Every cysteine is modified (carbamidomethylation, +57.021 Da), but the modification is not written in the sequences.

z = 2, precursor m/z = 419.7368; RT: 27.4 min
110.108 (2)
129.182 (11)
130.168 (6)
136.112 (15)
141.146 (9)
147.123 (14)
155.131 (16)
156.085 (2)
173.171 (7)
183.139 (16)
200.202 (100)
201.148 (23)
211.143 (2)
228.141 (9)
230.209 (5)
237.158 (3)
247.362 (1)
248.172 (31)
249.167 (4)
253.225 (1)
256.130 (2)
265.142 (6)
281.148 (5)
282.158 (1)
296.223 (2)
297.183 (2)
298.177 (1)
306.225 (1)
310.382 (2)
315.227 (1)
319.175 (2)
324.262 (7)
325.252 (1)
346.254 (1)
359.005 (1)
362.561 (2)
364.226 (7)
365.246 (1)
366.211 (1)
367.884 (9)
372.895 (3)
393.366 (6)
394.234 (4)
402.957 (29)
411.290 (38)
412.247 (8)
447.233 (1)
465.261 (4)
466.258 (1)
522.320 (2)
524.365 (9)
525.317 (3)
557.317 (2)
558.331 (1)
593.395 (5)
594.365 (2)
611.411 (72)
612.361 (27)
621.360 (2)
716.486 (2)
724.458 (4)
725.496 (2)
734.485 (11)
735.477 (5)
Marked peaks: -
Plausible peptides:
- NISIYTK [0.60]
Precursor neutral mass: 837.459 Da

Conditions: Experimental condition: run type: standard. Acquired with HCD fragmentation. The sample consists of synthetic peptides.